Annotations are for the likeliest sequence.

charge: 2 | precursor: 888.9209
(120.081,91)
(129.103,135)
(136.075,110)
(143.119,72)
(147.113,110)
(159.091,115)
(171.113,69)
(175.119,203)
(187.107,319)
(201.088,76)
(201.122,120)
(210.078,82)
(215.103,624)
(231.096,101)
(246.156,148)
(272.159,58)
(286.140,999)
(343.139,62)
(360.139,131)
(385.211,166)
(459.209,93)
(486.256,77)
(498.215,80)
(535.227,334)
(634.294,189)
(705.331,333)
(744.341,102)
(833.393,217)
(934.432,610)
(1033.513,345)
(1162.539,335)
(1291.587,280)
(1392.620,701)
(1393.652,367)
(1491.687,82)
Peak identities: VA-CO internal at 143.119 | VA internal at 171.113 | y1 at 175.119 | a2 at 187.107 | EA internal at 201.088 | VT internal at 201.122 | b2 at 215.103 | TE internal at 231.096 | y2 at 246.156 | AVT internal at 272.159 | b3 at 286.140 | TEE internal at 360.139 | b4 at 385.211 | y8-NH3(2+) at 459.209 | b5 at 486.256 | y4 at 535.227 | y5 at 634.294 | y6 at 705.331 | b7 at 744.341 | y7 at 833.393 | y8 at 934.432 | y9 at 1033.513 | y10 at 1162.539 | y11 at 1291.587 | y12 at 1392.620 | y13 at 1491.687
Possible sequences:
* DVAVTEEVTQAVC(+57.02)EAR: 0.99
PTMs: carbamidomethylation on C13; Bond coverage: 13 of 15; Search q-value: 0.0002; Neutral mass: 1775.827 Da; Order not fixed by the main ion series: D1-V2, C13-E14

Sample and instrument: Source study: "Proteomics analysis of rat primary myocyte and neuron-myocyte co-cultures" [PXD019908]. This sample is of Rattus norvegicus origin. Sample conditions: material: neonatal cardiomyocyte and sympathetic neuron co-culture cells; treatment: co-culture with sympathetic stellate neurons. Protein cleavage by trypsin. Acquisition instrument: Q Exactive.